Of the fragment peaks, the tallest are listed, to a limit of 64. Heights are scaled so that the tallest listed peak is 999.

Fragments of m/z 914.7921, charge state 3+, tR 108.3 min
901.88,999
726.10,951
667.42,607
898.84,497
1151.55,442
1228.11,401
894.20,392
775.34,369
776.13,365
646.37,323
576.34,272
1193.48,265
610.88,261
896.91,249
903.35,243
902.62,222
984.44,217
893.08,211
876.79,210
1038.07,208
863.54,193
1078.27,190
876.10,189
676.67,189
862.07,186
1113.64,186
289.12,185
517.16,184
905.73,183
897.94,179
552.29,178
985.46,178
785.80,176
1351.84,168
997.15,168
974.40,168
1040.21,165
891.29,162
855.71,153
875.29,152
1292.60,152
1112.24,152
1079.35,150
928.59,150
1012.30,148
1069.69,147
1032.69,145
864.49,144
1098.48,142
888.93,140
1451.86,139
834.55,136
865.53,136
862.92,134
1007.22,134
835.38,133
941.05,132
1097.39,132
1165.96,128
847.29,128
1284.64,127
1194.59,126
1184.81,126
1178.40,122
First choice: [TMTpro]-SAEEIGFISLVVDSESEEEVNR
Estimated probability: 0.99
Elemental formula: C111[13C]7H189N27[15N]2O45; Monoisotopic mass: 2741.3568 Da; Error: -0.8 ppm; Cleavages seen: 15 of 21; Protein match: LINE-1 type transposase domain-containing protein 1 (L1td1, Q587J6); Position in protein: 394-415; Species: Mus musculus; Observed mass: 2741.354 Da; Residues whose order the peaks leave open: S1-I5, F7-I8, S9-L10
Marked peaks: [(289.12, "y2"), (517.16, "y4"), (646.37, "y5"), (775.34, "y6"), (1078.27, "y9"), (1193.48, "y10"), (1292.60, "y11"), (834.55, "b5"), (891.29, "b6"), (1151.55, "b8"), (1351.84, "b10"), (726.10, "b11^2"), (876.79, "b14^2"), (941.05, "b15^2"), (984.44, "b16^2"), (1113.64, "b18^2"), (1178.40, "b19^2"), (1228.11, "b20^2"), (1284.64, "b21^2"), (974.40, "y8-NH3"), (1040.21, "b17-H2O^2"), (1079.35, "y9+i"), (1194.59, "y10+i")]

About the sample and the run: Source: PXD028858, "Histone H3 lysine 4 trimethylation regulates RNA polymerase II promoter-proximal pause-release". Origin (species): Mus musculus. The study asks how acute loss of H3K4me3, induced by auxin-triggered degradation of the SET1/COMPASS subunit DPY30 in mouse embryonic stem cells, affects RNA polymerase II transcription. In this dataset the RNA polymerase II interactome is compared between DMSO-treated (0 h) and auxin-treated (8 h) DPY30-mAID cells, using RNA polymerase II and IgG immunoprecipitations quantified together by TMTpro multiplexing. Conditions of this sample: strain: E14 embryonic stem cells, DPY30-mAID; material: cells; extract: immunoprecipitate; mixed conditions: vehicle (DMSO) 0 h and auxin 8 h; anti-RNA polymerase II and IgG control pull-downs. Protein cleavage by trypsin. Acquired on Orbitrap Fusion Lumos with CID. Fragment tolerance: 0.5 m/z.